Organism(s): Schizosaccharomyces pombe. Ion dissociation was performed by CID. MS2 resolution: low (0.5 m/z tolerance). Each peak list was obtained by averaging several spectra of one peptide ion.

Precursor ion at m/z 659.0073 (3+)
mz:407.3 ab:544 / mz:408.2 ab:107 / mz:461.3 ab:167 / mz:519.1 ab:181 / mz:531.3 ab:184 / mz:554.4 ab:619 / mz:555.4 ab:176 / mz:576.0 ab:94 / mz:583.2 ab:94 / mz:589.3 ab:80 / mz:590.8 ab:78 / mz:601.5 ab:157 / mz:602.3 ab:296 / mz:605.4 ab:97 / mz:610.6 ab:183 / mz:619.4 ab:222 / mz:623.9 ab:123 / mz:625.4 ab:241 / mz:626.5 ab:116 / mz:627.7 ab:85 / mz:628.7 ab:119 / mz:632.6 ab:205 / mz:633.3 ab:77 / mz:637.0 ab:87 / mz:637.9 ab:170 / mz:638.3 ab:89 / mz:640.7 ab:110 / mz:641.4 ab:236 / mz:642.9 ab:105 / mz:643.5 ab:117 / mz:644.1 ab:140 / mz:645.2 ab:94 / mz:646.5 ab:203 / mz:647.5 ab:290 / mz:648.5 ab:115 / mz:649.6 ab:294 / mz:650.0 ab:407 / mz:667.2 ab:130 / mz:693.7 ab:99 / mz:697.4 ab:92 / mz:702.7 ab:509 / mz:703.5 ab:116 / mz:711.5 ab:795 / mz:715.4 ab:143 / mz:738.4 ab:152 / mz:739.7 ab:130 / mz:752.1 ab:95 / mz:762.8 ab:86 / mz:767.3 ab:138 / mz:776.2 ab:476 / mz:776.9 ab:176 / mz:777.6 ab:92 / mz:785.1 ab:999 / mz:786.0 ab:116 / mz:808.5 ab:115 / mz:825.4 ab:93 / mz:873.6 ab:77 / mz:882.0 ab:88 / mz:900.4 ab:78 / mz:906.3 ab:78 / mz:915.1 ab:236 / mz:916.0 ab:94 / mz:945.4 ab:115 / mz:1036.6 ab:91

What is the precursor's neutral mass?
1974.000 Da = 3 × (m/z − 1.00728).

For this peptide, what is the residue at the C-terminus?
Lysine [K].

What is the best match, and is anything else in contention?
* GPHFQIGAIDNSLAFPYK - 0.99

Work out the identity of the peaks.
407.3 → y(3)
408.2 → y(3) isotope
461.3 → b(9) 2+
519.1 → b(10) 2+ or y(9)-H2O 2+
554.4 → y(4)
555.4 → y(4) isotope
619.4 → b(12) 2+
625.4 → y(5)
626.5 → y(5) isotope
702.7 → b(14)-H2O 2+
711.5 → b(14) 2+
738.4 → y(6)
776.2 → b(15)-H2O 2+
785.1 → b(15) 2+
808.5 → b(8)
825.4 → y(7)
915.1 → b(17) 2+
1036.6 → b(10)

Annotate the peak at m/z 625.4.
m/z 625.4 is identified as y(5), representing the last 5 residues (AFPYK), charge 1+.

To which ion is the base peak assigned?
At m/z 785.1: b(15) 2+, corresponding to the first 15 residues (GPHFQIGAIDNSLAF), charge 2+.

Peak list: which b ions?
b8, b9, b10, b12, b14, b15 and b17.

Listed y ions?
y3, y4, y5, y6 and y7.